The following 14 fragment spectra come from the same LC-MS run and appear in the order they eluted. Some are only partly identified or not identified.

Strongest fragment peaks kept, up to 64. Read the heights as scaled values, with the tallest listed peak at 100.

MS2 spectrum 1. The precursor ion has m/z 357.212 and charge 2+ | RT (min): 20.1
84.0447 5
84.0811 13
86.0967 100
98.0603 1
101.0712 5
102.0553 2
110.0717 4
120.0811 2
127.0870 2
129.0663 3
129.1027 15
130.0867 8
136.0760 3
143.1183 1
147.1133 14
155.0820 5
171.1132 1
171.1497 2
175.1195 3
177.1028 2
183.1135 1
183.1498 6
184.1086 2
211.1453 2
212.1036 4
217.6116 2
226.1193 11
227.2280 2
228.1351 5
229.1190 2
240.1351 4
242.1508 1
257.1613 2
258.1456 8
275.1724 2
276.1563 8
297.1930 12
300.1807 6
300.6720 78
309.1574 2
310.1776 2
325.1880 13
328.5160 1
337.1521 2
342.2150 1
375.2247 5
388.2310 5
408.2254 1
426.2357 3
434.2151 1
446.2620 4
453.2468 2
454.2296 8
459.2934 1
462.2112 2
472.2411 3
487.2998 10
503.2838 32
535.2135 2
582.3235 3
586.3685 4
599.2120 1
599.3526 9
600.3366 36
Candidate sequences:
1) LPGAVEK | probable
Elemental formula: C32H56N8O10
Share of listed intensity explained: 78%
Residues the ladder does not order: none
Peak identities: 86.0967: imm. L/I, 300.6720: y6^2, 600.3366: y6, 503.2838: y5, 129.1027: y1-H2O, 147.1133: y1, 325.1880: internal-PGAV, 84.0811: imm. K-NH3, 226.1193: internal-PGA, 130.0867: y1-NH3, 454.2296: internal-PGAVE, 258.1456: y2-H2O, 276.1563: y2, 183.1498: a2, 84.0447: imm. E-H2O, 228.1351: internal-GAV, 155.0820: internal-PG, 101.0712: internal-GA-CO, 375.2247: y3, 446.2620: y4, 582.3235: y6-H2O, 129.0663: internal-GA, 102.0553: imm. E, 211.1453: b2, 229.1190: internal-VE, 127.0870: internal-PG-CO, 171.1132: internal-AV, 143.1183: internal-AV-CO

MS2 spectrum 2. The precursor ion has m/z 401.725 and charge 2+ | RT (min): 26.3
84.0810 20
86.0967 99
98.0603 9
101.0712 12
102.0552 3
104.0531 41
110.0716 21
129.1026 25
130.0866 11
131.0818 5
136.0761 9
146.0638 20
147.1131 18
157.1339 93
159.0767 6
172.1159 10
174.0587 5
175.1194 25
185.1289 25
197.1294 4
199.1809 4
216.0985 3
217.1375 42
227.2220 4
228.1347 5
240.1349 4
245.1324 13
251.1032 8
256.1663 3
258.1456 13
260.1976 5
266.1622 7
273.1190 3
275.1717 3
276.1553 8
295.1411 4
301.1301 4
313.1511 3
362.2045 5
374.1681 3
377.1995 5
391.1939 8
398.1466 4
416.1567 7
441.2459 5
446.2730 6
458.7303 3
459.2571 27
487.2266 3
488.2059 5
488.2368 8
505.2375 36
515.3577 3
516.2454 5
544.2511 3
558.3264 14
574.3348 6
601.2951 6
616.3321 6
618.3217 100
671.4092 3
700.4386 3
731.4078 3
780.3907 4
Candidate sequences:
1) AILNTDR | probable
Elemental formula: C33H59N11O12
Share of listed intensity explained: 47%
Residues the ladder does not order: T5-D6
Peak identities: 618.3217: y5, 86.0967: imm. L/I, 157.1339: a2, 505.2375: y4, 185.1289: b2, 175.1194: y1, 391.1939: y3, 601.2951: y5-NH3, 488.2059: y4-NH3, 228.1347: internal-LN, 731.4078: y6, 374.1681: y3-NH3, 487.2266: y4-H2O, 216.0985: internal-NT, 273.1190: y2-NH3

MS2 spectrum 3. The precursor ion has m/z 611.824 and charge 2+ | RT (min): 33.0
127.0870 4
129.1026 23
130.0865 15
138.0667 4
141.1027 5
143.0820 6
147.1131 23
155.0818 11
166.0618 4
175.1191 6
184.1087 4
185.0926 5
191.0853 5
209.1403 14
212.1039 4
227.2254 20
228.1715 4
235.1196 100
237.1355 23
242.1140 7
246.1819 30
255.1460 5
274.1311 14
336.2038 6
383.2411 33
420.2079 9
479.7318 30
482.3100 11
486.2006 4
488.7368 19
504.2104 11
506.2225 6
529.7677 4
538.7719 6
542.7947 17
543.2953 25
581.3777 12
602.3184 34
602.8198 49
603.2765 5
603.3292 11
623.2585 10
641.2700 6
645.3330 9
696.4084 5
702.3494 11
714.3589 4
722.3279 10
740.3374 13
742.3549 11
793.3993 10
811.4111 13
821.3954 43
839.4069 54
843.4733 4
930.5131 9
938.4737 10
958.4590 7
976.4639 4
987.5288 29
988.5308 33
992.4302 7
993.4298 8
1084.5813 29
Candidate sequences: unknown

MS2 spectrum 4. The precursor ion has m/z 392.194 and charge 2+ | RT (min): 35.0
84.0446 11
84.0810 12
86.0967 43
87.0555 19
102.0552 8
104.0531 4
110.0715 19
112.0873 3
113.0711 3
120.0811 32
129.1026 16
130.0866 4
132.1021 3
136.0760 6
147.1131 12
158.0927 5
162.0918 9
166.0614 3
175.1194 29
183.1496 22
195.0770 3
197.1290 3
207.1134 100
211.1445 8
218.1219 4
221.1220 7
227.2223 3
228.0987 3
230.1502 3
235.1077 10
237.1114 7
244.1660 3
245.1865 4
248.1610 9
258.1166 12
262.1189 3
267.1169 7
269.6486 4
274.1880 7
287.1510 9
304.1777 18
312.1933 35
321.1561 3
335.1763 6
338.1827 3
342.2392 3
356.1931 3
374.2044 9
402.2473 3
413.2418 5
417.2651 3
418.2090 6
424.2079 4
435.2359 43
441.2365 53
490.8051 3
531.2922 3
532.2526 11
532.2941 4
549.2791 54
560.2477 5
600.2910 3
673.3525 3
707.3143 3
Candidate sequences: no reliable match

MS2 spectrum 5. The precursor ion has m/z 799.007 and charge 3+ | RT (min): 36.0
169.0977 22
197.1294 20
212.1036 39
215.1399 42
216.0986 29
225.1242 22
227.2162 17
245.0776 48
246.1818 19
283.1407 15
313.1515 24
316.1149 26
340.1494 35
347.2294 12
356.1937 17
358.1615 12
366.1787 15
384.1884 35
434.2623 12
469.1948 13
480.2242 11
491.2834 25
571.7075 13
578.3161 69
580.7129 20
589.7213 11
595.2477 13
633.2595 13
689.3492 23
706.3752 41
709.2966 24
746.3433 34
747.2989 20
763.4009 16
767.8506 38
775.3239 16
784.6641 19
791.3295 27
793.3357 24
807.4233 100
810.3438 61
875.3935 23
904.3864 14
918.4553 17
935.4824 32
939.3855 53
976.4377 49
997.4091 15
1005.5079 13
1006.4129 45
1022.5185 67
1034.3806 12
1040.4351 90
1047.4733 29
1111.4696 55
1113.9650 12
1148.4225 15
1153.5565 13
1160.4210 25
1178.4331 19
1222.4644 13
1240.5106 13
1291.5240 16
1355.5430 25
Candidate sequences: none found

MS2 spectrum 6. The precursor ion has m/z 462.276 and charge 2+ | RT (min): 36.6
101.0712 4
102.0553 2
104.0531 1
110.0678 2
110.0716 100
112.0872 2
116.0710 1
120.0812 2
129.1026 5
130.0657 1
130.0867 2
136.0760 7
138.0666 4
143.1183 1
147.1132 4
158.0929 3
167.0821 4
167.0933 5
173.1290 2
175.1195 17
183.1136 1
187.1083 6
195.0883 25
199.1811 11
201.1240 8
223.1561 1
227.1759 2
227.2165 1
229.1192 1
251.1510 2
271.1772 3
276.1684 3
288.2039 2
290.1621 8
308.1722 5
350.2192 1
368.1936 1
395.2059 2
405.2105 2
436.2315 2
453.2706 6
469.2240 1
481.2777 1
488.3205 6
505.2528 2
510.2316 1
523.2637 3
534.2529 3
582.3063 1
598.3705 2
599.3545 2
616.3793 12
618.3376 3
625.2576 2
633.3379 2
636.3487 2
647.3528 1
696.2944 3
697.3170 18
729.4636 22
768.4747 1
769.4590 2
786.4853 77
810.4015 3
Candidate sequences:
1) IANHSLLR | uncertain
Peak identities: 110.0716: imm. H, 175.1195: y1, 453.2706: prec-H2O^2, 488.3205: y4, 271.1772: a3, 523.2637: b5, 158.0929: y1-NH3, 618.3376: b6-H2O, 636.3487: b6, 436.2315: b4, 288.2039: y2, 505.2528: b5-H2O, 112.0872: imm. R-NH3

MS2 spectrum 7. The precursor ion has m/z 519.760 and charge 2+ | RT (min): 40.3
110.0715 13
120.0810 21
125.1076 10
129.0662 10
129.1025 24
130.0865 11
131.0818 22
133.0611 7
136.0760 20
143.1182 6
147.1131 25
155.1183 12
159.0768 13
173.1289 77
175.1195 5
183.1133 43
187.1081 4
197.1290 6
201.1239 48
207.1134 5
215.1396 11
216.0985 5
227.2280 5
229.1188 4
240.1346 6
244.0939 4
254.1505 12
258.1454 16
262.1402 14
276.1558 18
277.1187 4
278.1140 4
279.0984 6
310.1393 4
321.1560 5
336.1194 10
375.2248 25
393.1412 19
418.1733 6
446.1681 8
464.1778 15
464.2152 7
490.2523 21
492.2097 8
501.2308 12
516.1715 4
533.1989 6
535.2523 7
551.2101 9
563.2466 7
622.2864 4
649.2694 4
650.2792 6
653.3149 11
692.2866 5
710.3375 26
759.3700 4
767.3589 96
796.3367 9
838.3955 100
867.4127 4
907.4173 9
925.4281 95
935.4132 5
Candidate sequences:
1) LSNSFDLDK | probable
Elemental formula: C45H71N11O17
Share of listed intensity explained: 52%
Residues the ladder does not order: N3-F5
Peak identities: 838.3955: y7, 925.4281: y8, 173.1289: a2, 201.1239: b2, 183.1133: b2-H2O, 147.1131: y1, 375.2248: y3, 129.1025: y1-H2O, 490.2523: y4, 120.0810: imm. F, 464.1778: internal-NSFD, 262.1402: y2, 130.0865: y1-NH3, 907.4173: y8-H2O, 229.1188: internal-DL, 759.3700: b7-H2O

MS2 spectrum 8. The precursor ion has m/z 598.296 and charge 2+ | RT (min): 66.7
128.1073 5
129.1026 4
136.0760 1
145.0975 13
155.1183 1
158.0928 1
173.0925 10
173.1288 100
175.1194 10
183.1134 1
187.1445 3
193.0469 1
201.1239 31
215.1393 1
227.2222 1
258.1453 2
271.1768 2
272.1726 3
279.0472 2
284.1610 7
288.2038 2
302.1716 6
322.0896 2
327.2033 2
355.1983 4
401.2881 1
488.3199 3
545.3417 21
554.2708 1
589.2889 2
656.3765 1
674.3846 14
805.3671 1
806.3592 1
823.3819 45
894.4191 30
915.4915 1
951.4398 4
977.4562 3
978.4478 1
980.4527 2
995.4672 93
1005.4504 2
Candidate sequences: unidentified

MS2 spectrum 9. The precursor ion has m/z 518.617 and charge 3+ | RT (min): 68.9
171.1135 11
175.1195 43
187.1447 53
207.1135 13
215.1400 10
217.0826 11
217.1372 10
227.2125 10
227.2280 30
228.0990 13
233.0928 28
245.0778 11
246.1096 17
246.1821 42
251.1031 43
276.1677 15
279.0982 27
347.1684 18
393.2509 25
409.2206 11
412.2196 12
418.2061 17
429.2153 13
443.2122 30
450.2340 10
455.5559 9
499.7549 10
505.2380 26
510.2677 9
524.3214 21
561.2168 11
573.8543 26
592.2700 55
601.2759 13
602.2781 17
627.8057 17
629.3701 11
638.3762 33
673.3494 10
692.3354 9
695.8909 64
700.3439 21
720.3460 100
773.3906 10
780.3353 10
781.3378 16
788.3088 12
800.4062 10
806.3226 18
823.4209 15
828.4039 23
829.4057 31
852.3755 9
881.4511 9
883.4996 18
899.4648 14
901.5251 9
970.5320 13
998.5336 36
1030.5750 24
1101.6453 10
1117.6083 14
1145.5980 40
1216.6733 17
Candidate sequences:
1) YDEVVRNVSVFVK | probable
Elemental formula: C71H112N18O21
Share of listed intensity explained: 24%
Residues the ladder does not order: V5-V10, V12-K13
Peak identities: 695.8909: y12^2, 251.1031: a2, 246.1821: y2, 638.3762: y11^2, 443.2122: internal-DEVV, 279.0982: b2, 573.8543: y10^2, 393.2509: y3, 524.3214: y9^2, 629.3701: y11-H2O^2

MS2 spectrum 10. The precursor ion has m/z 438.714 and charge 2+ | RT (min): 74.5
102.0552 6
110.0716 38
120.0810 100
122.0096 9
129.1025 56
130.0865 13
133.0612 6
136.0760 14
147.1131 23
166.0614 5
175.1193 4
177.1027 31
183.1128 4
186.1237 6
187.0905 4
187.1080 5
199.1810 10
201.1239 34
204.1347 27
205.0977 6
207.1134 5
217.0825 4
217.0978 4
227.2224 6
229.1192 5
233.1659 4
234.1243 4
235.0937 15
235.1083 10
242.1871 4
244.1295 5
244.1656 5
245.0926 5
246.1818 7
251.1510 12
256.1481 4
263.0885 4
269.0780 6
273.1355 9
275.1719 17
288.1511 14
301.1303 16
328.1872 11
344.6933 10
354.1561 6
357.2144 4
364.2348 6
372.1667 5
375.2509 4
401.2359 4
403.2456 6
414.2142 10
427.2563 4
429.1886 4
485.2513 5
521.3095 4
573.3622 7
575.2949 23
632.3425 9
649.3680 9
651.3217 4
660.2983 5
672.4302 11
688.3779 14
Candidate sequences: no peptide assigned

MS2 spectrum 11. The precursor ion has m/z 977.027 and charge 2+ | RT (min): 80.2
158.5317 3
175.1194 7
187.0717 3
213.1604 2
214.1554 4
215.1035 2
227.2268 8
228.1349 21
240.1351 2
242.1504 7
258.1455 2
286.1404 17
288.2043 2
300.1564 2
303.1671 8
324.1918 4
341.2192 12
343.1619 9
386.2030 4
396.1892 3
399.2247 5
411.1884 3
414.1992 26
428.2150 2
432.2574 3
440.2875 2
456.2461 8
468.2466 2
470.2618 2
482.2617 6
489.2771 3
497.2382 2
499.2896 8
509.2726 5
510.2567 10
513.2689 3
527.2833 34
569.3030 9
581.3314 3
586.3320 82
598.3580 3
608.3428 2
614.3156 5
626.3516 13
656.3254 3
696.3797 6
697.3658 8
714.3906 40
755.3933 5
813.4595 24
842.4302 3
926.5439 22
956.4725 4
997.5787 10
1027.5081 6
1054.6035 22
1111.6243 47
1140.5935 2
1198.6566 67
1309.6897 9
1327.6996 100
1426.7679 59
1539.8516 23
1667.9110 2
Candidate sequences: no reliable match

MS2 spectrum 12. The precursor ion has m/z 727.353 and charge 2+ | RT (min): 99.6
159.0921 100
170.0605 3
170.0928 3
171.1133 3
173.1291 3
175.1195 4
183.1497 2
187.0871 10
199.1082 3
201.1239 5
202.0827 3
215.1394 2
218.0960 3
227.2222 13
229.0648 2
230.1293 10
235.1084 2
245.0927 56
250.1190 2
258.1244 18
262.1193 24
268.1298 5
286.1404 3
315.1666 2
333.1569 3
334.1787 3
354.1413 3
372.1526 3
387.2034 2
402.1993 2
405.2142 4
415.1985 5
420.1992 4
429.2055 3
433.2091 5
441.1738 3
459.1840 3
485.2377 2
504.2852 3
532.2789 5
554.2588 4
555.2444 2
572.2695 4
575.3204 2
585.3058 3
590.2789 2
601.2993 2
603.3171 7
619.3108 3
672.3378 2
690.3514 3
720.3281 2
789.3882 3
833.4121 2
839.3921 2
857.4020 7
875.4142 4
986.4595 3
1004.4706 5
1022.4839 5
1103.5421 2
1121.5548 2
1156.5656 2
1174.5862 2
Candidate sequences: not identified

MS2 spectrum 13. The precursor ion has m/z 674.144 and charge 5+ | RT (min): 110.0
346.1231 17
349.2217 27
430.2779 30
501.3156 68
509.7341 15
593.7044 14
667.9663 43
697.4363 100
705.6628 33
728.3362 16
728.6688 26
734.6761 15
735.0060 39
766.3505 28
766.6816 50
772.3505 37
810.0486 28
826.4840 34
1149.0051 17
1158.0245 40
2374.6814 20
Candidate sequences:
1) DDISHEALHEQMAASVHEISNLIEPVAIAAR | uncertain
Peak identities: 697.4363: y7, 501.3156: y5, 1158.0245: b21^2, 772.3505: b21^3, 826.4840: y8, 430.2779: y4, 810.0486: b22^3, 349.2217: y7^2, 509.7341: b9^2

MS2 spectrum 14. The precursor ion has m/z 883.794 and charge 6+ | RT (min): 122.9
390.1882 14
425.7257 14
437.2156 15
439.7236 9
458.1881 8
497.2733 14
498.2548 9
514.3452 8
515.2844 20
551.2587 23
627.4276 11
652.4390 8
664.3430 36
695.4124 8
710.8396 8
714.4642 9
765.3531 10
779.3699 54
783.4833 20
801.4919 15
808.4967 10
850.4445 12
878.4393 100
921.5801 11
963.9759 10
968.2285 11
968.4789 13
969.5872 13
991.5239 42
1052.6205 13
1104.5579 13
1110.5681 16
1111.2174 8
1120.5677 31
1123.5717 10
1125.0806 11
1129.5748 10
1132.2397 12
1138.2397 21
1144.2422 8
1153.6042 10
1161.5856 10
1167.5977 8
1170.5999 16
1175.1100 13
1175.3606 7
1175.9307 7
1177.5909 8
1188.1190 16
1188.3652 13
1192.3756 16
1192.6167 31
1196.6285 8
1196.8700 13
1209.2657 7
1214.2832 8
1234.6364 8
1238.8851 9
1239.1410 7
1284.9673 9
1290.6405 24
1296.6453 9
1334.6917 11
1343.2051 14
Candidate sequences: no confident match

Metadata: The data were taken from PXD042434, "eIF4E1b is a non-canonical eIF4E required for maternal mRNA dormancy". The biological material was derived from Danio rerio. The study asks how the germline-specific cap-binding protein eIF4E1b stores and represses maternal mRNAs in zebrafish. Interaction partners were identified by anti-GFP immunoprecipitation with mass spectrometry from oocytes and embryos expressing GFP-tagged eIF4E1b or eIF4E1c, with wild-type lysates as bead controls. TMT proteomics of embryo stages and proteomics of mutant gonads were also performed. Proteins were subjected to digestion with trypsin. Fragmentation used: HCD.